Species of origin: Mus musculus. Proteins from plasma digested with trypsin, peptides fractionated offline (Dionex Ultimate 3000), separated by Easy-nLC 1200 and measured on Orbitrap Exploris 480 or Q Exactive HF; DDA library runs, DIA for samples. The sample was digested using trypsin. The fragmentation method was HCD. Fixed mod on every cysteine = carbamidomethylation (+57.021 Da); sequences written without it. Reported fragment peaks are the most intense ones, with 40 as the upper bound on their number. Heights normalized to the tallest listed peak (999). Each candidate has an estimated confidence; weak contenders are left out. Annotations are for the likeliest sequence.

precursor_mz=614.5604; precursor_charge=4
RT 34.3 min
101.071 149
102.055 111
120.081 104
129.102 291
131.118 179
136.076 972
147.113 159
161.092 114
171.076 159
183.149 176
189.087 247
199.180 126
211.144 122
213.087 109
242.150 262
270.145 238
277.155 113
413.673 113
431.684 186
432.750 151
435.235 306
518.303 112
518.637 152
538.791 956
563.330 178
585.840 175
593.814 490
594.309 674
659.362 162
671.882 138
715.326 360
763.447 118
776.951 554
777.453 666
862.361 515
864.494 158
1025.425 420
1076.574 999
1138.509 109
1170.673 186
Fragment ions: -
ID: no confident match
Neutral mass: 2454.212 Da